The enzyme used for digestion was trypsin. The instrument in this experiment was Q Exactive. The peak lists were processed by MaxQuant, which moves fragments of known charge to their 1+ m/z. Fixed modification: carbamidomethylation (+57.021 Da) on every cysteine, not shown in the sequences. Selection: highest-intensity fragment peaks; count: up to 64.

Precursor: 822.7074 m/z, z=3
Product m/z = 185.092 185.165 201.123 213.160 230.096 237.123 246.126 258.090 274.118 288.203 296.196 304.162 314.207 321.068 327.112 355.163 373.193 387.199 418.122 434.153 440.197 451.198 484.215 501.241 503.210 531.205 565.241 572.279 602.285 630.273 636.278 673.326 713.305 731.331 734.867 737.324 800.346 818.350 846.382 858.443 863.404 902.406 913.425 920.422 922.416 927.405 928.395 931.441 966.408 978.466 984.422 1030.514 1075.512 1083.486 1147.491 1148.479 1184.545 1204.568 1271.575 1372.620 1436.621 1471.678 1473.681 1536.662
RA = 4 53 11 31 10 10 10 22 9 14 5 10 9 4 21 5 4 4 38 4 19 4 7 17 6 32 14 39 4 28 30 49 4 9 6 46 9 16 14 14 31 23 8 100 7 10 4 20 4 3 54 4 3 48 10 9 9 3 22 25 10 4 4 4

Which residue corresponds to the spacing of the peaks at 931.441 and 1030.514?
The spacing comes out at 99.073. That corresponds to valine (V), residue mass 99.068.

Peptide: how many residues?
The peptide has 21 residues.

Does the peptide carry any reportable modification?
Yes, the peptide bears oxidation to kynurenine on W15 and oxidation on M19.

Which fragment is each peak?
304.16 [y2]; 451.20 [y3]; 565.24 [y4]; 636.28 [y5]; 737.32 [y6]; 927.41 [y7]; 984.42 [y8]; 1147.49 [y9]; 1436.62 [y12]; 213.16 [b2]; 314.21 [b3]; 818.35 [b7]; 931.44 [b8]; 1030.51 [b9]; 387.20 [y3-CH4SO]; 501.24 [y4-CH4SO]; 274.12 [y4-H2O 2+]; 572.28 [y5-CH4SO]; 673.33 [y6-CH4SO]; 863.40 [y7-CH4SO]; 920.42 [y8-CH4SO]; 966.41 [y8-H2O]; 1083.49 [y9-CH4SO]; 1271.58 [y11-CH4SO]; 1372.62 [y12-CH4SO]; 1471.68 [y13-CH4SO]; 296.20 [b3-H2O]; 800.35 [b7-H2O]; 913.43 [b8-H2O]; 185.17 [a2]; 373.19 [CIV internal]; 418.12 [PCC internal]; 434.15 [CCI internal]; 531.21 [PCCI internal]; 630.27 [PCCIV internal]

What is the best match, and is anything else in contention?
LVTSPCCIVTSTYGW(kyn)TANM(ox)ER - probable

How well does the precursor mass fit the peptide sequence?
The theoretical m/z is 822.7081, which gives an error of -0.9 ppm.

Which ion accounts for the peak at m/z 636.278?
It is y5 at m/z 636.278: the last 5 residues (ANMER), charge 1+.

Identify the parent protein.
Heat shock protein HSP 90-alpha (HSP90AA1, P07900), residues 592 to 612.

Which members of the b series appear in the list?
b2, b3, b7, b8 and b9.